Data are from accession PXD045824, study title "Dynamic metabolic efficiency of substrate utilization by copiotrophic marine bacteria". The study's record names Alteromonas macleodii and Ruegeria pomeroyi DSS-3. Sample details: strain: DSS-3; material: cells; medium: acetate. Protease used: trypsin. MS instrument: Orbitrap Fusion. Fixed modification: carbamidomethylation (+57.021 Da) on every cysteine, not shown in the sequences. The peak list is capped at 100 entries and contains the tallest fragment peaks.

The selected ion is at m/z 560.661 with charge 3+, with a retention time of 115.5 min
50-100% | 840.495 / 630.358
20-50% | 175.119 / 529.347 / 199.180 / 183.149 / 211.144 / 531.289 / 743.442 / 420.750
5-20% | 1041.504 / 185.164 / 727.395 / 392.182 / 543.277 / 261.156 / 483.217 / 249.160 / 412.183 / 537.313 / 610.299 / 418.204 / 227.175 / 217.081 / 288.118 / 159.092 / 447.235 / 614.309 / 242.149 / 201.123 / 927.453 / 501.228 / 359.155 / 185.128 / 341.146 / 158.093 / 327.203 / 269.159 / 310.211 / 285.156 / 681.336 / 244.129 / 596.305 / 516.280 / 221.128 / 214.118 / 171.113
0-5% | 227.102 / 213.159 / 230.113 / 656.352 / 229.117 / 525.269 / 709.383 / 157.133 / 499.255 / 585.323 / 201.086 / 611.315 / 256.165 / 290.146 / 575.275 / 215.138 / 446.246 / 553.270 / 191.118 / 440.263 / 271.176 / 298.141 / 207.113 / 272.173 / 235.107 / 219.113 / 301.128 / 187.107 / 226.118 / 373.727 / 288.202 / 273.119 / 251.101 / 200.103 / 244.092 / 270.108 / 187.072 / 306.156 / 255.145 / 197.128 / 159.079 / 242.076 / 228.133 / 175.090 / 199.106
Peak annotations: 158.09 y1-17; 175.12 y1; 199.18 a2; 214.12 AAA internal; 227.18 b2; 256.17 AAL internal; 270.11 SEA-18 internal; 273.12 y2-17; 285.16 AAAA internal; 288.12 SEA internal; 290.15 y2; 310.21 PLV internal; 327.20 AAAL internal; 359.16 SEAA internal; 418.20 y3; 420.75 y7^2+; 531.29 y4; 585.32 b6; 630.36 y5; 656.35 b7; 709.38 b8-18; 727.40 b8; 743.44 y6
Matches: {"LISEAAAALPLVLQDR": "very high"}
Modified residues: none; Chemical formula: C75H130N20O23; Matched intensity: 35%; Cleavages seen: 11 of 15; Organism: Ruegeria pomeroyi; Order not shown by the fragments: S3-A6